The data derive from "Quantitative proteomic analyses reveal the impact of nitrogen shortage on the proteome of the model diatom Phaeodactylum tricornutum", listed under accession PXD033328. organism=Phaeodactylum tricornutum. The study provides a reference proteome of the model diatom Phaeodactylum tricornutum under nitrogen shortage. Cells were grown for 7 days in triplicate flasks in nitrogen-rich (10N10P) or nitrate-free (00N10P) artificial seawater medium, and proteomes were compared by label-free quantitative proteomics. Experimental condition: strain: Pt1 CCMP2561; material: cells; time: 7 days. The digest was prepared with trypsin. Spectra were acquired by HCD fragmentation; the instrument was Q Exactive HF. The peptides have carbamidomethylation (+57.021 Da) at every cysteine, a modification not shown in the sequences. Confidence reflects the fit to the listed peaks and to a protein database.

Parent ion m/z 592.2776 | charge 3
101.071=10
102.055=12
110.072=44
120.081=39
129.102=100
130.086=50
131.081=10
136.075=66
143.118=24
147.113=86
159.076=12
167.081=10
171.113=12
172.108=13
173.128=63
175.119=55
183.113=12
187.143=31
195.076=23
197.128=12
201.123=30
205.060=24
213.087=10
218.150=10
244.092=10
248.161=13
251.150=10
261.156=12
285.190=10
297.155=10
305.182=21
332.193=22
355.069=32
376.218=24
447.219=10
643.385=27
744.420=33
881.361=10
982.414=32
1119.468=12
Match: LSADGVLHTCDTEAGTK, probability 90%
Modifications: only the fixed ones; Calculated monoisotopic mass: 1773.8203 Da; Precursor mass error: -5.3 ppm; Cleavages seen: 8 of 16; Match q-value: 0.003; From protein: Glutamate/phenylalanine/leucine/valine/L-tryptophan dehydrogenase C-terminal domain-containing protein (PHATRDRAFT_45239, B7FWY4); Protein's organism: Phaeodactylum tricornutum; Stretches of unproven order: L1-S2, A3-L7, C10-E13
Peak annotations: 129.102 [y1-H2O], 147.113 [y1], 173.128 [a2], 130.086 [y1-NH3], 110.072 [Imm-H], 982.414 [y9], 201.123 [b2], 376.218 [y4], 305.182 [y3], 248.161 [y2], 102.055 [Imm-E], 1119.468 [y10], 183.113 [b2-H2O], 244.092 [int. ADG], 881.361 [y8]